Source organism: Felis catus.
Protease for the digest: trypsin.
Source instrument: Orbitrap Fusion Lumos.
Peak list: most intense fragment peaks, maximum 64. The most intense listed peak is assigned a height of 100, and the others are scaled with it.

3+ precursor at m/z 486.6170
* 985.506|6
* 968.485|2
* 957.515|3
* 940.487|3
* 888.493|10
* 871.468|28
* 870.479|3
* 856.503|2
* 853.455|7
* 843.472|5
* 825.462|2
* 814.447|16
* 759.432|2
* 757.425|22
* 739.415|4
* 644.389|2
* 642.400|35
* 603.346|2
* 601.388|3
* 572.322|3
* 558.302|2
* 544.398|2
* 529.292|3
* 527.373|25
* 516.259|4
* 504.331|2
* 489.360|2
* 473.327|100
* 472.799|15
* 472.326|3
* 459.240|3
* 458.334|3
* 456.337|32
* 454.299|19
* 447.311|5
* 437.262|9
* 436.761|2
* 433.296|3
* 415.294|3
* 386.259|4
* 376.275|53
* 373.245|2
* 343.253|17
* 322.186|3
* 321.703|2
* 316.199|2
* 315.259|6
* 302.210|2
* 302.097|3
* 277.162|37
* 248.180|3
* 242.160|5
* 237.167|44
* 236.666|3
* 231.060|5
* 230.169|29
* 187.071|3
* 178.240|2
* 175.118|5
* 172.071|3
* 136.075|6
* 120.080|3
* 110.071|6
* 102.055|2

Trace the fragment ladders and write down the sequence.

Precursor: m/z 486.6170; charge: 3+; neutral mass: 1456.829 Da.

y fragments, read from the C-terminus, starting with one water and one proton (19.018):
y1 376.275: +357.257 = K(+229.16)
y2 473.327: +97.052 = P
y4 644.389: +171.062 = possibly G + N
The last y ion falls 813.45 short of MH+, which corresponds to an open gap

Series: b; read from: N-terminus; start: a proton (1.007):
b1 343.253: +342.246 = L/I with the terminal +229.16
b2 456.337: +113.084 = L/I
b3 527.373: +71.036 = A
b4 642.400: +115.027 = D
b5 757.425: +115.025 = D
b6 814.447: +57.022 = G
b7 871.468: +57.021 = G
b8 985.506: +114.038 = N
What remains between the final b ion and the whole peptide (MH+, less water)? 454.32 = possibly K(+229.16) + P

Sequence matched: [+229.1629]-LLADDGGNPK[+229.1629] (theoretical mass 1456.829 Da). The mass differences alone cannot distinguish L from I.

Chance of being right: 99%
Assignments:
| m/z | ion |
|---|---|
| 172.071 | internal-GN |
| 187.071 | internal-AD |
| 230.169 | tag ion |
| 231.060 | internal-DD |
| 237.167 | y2(2+) |
| 302.097 | internal-ADD |
| 315.259 | a1 |
| 343.253 | b1 |
| 376.275 | y1 |
| 456.337 | b2 |
| 473.327 | y2 |
| 527.373 | b3 |
| 558.302 | y9(2+) |
| 642.400 | b4 |
| 644.389 | y4 |
| 739.415 | b5-H2O |
| 757.425 | b5 |
| 814.447 | b6 |
| 843.472 | a7 |
| 853.455 | b7-H2O |
| 871.468 | b7 |
| 957.515 | a8 |
| 968.485 | b8-NH3 |
| 985.506 | b8 |